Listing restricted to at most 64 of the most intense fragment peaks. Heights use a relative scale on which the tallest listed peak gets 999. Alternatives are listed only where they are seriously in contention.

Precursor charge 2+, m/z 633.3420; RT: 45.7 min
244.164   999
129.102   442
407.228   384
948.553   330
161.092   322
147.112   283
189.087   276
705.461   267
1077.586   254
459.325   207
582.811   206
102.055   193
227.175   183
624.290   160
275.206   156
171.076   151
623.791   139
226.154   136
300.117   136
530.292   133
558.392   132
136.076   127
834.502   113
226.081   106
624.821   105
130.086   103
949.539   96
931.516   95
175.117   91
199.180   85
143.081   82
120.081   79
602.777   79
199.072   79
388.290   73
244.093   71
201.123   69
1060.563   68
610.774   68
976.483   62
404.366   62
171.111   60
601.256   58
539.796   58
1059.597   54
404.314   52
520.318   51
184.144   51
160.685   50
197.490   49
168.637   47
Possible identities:
1. TSENEFVALKK [almost certain]
Modifications: none | Molecular formula: C56H92N14O19 | Explained intensity: 56% | Cleavages seen: 10 of 10 | Peptide ends: one end was not made by the enzyme | Stretches of unproven order: none
What each peak is: {"102.055": "immonium E", "120.081": "immonium F", "129.102": "y1-H2O", "130.086": "y1-NH3", "147.112": "y1", "161.092": "a2", "171.076": "b2-H2O", "171.111": "internal-VA", "189.087": "b2", "226.081": "internal-EN-H2O", "244.093": "internal-EN", "275.206": "y2", "300.117": "b3-H2O", "388.290": "y3", "459.325": "y4", "530.292": "y9-H2O++", "558.392": "y5", "582.811": "y10++", "624.821": "prec-NH3++", "705.461": "y6", "834.502": "y7", "931.516": "y8-NH3", "948.553": "y8", "1060.563": "y9-NH3", "1077.586": "y9"}

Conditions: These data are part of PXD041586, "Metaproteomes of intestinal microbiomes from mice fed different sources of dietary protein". Recorded for this sample: strain: C57BL/6J; material: feces; treatment: 20% casein protein diet. Enzyme: trypsin. The measurements used Q Exactive HF as the mass spectrometer and HCD for fragmentation.